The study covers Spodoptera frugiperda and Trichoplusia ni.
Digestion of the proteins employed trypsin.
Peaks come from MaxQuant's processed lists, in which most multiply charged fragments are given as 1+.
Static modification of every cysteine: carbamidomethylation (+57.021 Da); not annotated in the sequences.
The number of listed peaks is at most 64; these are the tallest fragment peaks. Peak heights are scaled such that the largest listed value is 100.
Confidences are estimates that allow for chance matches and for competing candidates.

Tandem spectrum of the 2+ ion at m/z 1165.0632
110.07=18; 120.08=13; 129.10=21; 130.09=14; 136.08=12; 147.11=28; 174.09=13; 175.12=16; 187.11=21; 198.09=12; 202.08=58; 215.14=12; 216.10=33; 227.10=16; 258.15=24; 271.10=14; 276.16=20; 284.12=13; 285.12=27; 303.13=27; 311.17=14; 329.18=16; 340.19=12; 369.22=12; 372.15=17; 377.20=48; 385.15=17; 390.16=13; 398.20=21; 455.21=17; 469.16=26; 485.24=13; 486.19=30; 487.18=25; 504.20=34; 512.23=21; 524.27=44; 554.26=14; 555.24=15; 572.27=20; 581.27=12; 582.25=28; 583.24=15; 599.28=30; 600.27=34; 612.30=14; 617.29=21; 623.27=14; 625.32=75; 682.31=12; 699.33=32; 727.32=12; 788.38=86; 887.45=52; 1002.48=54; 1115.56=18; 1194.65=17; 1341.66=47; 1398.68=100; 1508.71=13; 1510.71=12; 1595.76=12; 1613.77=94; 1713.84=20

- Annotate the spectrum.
  147.11 → y1 +K
276.16 → y2 +E
377.20 → y3 +T
524.27 → y4 +F
625.32 → y5 +T
788.38 → y6 +Y
887.45 → y7 +V
1002.48 → y8 +D
1115.56 → y9 +I
1341.66 → y11 +PE
1398.68 → y12 +G
1613.77 → y14 +SQ
202.08 → b2 +NS
504.20 → b5 +SNT
617.29 → b6 +L
129.10 → y1-H2O
130.09 → y1-NH3
258.15 → y2-H2O
1508.71 → y13-H2O
1595.76 → y14-H2O
271.10 → b3-H2O
385.15 → b4-H2O
486.19 → b5-H2O
487.18 → b5-NH3
599.28 → b6-H2O
600.27 → b6-NH3
699.33 → b7-NH3
174.09 → a2
187.11 → int(VS)
198.09 → int(NT-H2O)
215.14 → int(TL)
216.10 → int(NT)
227.10 → int(PE)
284.12 → int(GPE)
285.12 → int(SNT-H2O)
303.13 → int(SNT)
311.17 → int(NTL-H2O)
329.18 → int(NTL)
340.19 → int(PEI)
390.16 → int(SSNT)
455.21 → int(PEID)
120.08 → Imm-F
136.08 → Imm-Y

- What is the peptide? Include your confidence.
  NSSNTLVSQGPEIDVYTFTEK
Confidence: confident, 98%

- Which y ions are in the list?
  y1, y2, y3, y4, y5, y6, y7, y8, y9, y11, y12 and y14.